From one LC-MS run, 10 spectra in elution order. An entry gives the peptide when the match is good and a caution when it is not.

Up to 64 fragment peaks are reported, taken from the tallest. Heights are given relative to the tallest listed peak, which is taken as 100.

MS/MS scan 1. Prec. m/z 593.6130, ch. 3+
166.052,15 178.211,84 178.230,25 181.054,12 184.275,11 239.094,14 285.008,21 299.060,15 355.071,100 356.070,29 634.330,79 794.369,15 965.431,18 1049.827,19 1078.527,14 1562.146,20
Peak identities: y5 (634.33); y6 +C(cam) (794.37); y8 +GN (965.43); y9 +I (1078.53)
Rank 1: AGSDGAK(gg)IGNC(cam)PFSQR (high, 90%)
Modifications: a diglycine remnant of ubiquitin on K7 and carbamidomethylation on C11

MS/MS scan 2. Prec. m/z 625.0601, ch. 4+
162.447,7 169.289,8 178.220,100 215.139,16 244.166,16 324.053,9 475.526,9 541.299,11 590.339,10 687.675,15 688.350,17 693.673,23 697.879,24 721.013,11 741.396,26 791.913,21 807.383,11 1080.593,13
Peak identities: y2 +PK (244.17); y8 (1080.59); y9++ +V (590.34); y11++ +SQ (697.88); y12++ +S (741.40); y13++ +T (791.91); b2 +LT (215.14)
Rank 1: LTADPGGSSETSSQVLENHTK(gg)PK (high, 90%)
Modifications: a diglycine remnant of ubiquitin on K21

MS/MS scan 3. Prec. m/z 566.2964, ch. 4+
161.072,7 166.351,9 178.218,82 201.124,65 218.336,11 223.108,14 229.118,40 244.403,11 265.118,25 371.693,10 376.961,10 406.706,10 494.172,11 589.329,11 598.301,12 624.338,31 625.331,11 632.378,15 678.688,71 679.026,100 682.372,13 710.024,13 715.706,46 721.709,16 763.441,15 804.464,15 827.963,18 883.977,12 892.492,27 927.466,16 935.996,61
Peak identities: y7 (804.46); y13++ (763.44); y14++ +E (827.96); y15++ +E (892.49); y16++ +S (936.00); y16+++ (624.34); y17+++ +Y (678.69); y18+++ +E (721.71); b2 +VE (229.12); y15-NH3++ (883.98); y16-NH3++ (927.47); a2 (201.12); y17+++ isotope (679.03)
Rank 1: VEYSEEELKTHISK(gg)GTLGK (low, 45%); or VEYSEEELKTHISKGTLGK(gg) (very low, 35%); or VEYSEEELK(gg)THISKGTLGK (very low, 10%)

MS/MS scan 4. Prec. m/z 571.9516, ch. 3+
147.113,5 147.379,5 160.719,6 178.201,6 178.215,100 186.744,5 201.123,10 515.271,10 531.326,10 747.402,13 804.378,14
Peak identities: y1 +K (147.11); y4 +AAK(gg) (531.33); y6 +SE (747.40); b6 (804.38)
Rank 1: HLYFWGYSEAAK(gg)K (high, 85%)
Modifications: a diglycine remnant of ubiquitin on K12

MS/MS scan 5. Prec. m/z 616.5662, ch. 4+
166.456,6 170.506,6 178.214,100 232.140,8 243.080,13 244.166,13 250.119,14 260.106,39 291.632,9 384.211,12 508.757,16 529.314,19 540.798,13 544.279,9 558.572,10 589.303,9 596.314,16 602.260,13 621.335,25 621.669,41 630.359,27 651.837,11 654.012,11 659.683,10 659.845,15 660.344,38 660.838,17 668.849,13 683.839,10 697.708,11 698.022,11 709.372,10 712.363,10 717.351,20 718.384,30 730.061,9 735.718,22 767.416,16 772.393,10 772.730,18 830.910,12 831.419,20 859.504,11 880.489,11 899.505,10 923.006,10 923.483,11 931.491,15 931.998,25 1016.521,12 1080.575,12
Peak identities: y5 (529.31); y6 +T (630.36); y7 +H (767.42); y7++ (384.21); y8 +L (880.49); y10 +AE (1080.58); y10++ (540.80); y12++ +QQ (668.85); y13++ +V (718.38); y16++ +PSK(gg) (931.49); y16+++ (621.34); b2 +MQ (260.11); b5 +LDN (602.26); y11-NH3++ (596.31); y12-H2O++ (659.85); y12-NH3++ (660.34); y13-H2O++ (709.37); b2-NH3 (243.08); y16+++ isotope (621.67); y16++ isotope (932.00)
Rank 1: MQLDNPSK(gg)VQQAELHTGSLPR (high, 90%)
Modifications: a diglycine remnant of ubiquitin on K8

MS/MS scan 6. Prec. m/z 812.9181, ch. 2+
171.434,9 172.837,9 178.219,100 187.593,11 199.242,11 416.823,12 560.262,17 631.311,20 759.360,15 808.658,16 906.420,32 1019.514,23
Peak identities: y4 (560.26); y6 +QA (759.36); y7 +F (906.42); y8 +L (1019.51)
Rank 1: SYIK(gg)LFQAPC(cam)QR (high, 90%)
Modifications: a diglycine remnant of ubiquitin on K4 and carbamidomethylation on C10

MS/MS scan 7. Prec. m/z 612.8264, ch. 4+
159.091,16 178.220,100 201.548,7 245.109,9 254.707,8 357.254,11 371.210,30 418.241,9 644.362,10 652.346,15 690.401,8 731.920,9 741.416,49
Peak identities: y3 +PLK (357.25); y6 +ESA (644.36); y7 +P (741.42); y7++ (371.21); b10++ (652.35); Imm-W (159.09)
Rank 1: ESK(gg)KEDLVFIFWAPESAPLK (very low, 30%); or ESKK(gg)EDLVFIFWAPESAPLK (very low, 30%)

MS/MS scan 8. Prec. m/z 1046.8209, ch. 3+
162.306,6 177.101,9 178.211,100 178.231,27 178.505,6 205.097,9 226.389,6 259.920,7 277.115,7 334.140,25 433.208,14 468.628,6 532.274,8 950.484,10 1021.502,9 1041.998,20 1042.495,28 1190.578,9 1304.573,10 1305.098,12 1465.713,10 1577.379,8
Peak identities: y11 (1465.71); y16++ (1042.00); b2 +GF (205.10); b3 +E (334.14); b4 +V (433.21); b5 +V (532.27); a2 (177.10); y16++ isotope (1042.50)
Rank 1: GFEVVYMTEPIDEYC(cam)VQQLK(gg)EFDGK (high, 90%)
Modifications: carbamidomethylation on C15 and a diglycine remnant of ubiquitin on K20

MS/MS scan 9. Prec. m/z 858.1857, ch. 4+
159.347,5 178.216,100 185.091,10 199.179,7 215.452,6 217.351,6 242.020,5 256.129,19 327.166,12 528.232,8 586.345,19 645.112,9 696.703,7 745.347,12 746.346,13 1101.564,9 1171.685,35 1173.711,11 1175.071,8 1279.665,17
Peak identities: y11 (1171.69); y11++ (586.35); y22++ (1279.67); b2 +(ac)-AA (185.09); b3 +A (256.13); b4 +A (327.17)
Rank 1: (ac)-AAAANSGSSLPLFDC(cam)PTWAGK(gg)PPPGLHLDVVK (low, 60%)

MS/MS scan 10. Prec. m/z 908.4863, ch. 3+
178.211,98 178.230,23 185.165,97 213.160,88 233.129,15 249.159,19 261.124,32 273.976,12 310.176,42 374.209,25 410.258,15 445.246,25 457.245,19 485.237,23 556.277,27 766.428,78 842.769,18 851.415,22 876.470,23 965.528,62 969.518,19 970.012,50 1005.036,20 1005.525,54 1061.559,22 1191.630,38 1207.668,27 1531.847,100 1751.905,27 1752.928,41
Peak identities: y2 +YK (310.18); y8 (965.53); y9 +K(gg) (1207.67); y12 +PNL (1531.85); y12++ (766.43); y14++ +GY (876.47); y15++ +W (969.52); y16++ +A (1005.04); y19++ +PYI (1191.63); b2 +IV (213.16); a2 (185.17); int. PY-CO (233.13); int. PY (261.12); int. PYI (374.21); int. PYIA (445.25)
Rank 1: IVEPYIAWGYPNLK(gg)SVNELIYK (high, 90%)
Modifications: a diglycine remnant of ubiquitin on K14

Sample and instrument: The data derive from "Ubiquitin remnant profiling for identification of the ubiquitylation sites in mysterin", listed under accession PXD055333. Organism: Homo sapiens. Experimental condition: strain: HEK293T; material: cells; extract: K-ε-GG ubiquitin remnant peptide enrichment. The protease here was trypsin. Setup: Orbitrap Fusion Lumos, HCD.